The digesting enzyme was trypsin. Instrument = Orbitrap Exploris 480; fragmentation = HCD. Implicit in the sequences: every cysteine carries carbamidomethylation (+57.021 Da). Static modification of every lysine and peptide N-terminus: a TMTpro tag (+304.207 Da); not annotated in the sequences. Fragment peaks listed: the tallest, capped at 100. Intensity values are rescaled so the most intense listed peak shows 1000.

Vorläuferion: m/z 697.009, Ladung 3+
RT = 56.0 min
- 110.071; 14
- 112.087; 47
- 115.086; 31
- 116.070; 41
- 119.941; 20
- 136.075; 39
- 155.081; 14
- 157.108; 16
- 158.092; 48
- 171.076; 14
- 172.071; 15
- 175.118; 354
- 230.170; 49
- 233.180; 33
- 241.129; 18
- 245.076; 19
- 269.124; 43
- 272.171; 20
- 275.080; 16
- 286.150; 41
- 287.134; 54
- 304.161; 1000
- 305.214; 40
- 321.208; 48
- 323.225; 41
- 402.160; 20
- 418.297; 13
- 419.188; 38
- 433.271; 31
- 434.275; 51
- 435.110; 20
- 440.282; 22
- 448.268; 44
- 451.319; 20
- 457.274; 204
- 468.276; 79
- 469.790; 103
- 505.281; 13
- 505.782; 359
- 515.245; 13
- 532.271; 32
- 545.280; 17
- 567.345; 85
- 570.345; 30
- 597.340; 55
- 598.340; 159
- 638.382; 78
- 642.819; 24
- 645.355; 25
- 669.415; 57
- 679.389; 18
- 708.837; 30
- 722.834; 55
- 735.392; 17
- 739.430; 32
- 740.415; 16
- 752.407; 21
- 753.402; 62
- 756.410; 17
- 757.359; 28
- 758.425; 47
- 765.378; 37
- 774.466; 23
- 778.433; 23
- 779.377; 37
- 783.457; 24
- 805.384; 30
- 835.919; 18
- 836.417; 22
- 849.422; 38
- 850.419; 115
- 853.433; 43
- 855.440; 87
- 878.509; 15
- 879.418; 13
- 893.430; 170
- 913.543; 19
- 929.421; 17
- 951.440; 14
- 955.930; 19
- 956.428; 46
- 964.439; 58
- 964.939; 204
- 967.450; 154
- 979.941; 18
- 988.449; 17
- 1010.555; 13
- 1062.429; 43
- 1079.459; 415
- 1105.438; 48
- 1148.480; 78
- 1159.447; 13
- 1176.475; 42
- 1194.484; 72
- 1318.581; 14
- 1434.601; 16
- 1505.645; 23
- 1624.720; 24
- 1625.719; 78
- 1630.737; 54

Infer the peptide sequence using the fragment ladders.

Precursor m/z 697.009, charge 3+, neutral mass 2088.005 Da.

From a start of water plus a proton (19.018), the y ions read from the C-terminal end:
y1 175.118: +156.100 = R
y2 304.161: +129.043 = E
y3 419.188: +115.027 = D
y4 532.271: +113.083 = L/I
y5 645.355: +113.084 = L/I
y6 805.384: +160.029 = C(+57.02)
y8 1079.459: +274.075 = possibly C(+57.02) + N (order not shown)
y9 1194.484: +115.025 = D
The gap from the last y ion to the whole peptide (MH+) is 894.53, which corresponds to a gap of unknown composition

b series | from N-terminus | start H+ (1.007):
b1 468.276: +467.269 = Y with the terminal +304.21
b2 567.345: +99.069 = V
b3 638.382: +71.037 = A
b4 739.430: +101.048 = T
b6 1010.555: +271.125 = possibly D + R (order not shown)

The complement of y 1194.484 lies 156.11 from b 739.430: R

These steps get as far as YVATRD{274.075}CLLDER, leaving the gaps open. Mass does not tell L from I, so L stands for either.

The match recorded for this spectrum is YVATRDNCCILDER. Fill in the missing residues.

Gap 274.075 -> NC(+57.02) (274.074)
Peptide mass: 2088.005 Da (calculated).

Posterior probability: 99%
Labelled peaks: y1 = 175.118; y2 = 304.161; y3 = 419.188; y4 = 532.271; y5 = 645.355; y6 = 805.384; y8 = 1079.459; y9 = 1194.484; b1 = 468.276; b2 = 567.345; b3 = 638.382; b4 = 739.430; b5++ = 448.268; b6 = 1010.555; b6++ = 505.782; b8++ = 642.819; b9++ = 722.834; b10++ = 779.377; b11++ = 835.919; b12++ = 893.430; y1-H2O = 157.108; y1-NH3 = 158.092; y2-H2O = 286.150; y2-NH3 = 287.134; y3-NH3 = 402.160; y4-NH3 = 515.245; y8-NH3 = 1062.429; y9-H2O = 1176.475; y11-NH3 = 1434.601; y12-NH3 = 1505.645; b5-NH3 = 878.509; a1 = 440.282; DE internal = 245.076; NC internal = 275.080; NCC internal = 435.110; imm. R-NH3 = 112.087; imm. Y = 136.075; tag ion = 305.214; b11++ isotope = 836.417